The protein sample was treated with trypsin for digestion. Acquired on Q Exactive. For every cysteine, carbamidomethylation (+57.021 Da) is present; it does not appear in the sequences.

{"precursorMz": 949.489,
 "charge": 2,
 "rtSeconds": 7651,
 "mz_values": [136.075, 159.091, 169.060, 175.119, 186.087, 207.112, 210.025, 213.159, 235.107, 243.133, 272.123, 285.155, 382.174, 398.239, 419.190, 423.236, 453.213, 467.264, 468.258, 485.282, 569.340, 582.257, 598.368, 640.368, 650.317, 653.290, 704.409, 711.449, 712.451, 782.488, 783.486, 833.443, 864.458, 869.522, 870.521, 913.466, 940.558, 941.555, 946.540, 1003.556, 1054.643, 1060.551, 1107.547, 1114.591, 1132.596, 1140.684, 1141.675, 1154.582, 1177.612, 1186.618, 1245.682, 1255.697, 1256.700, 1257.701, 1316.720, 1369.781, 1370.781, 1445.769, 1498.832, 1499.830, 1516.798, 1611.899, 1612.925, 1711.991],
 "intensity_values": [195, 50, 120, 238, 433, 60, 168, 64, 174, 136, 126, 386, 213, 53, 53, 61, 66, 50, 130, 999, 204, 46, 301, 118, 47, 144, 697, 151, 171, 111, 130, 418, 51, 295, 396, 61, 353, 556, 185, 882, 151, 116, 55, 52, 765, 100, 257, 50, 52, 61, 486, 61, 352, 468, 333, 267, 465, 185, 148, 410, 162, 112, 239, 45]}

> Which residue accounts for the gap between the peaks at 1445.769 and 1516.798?
Subtraction gives 71.029, which matches the residue mass of alanine (A) (71.037).

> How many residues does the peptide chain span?
17 residues long.

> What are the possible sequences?
AYFAEALEGLEPALFTR (confidence 0.99)

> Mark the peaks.
mz,ion
175.119,y1
423.236,y3
704.409,y6
833.443,y7
946.540,y8
1003.556,y9
1132.596,y10
1245.682,y11
1316.720,y12
1445.769,y13
1516.798,y14
235.107,b2
382.174,b3
453.213,b4
582.257,b5
653.290,b6
1114.591,y10-H2O
207.112,a2
272.123,internal AEA
419.190,internal FAEA
136.075,immonium Y
Apparently also in the isolation window: GQVLELDSLASALLPNVR [z=2] - b2 186.087, b3 285.155, b4 398.239, y4 485.282, y5 598.368, b6 640.368, y6 711.449, y7 782.488, y8 869.522, y9 940.558, y12 1255.697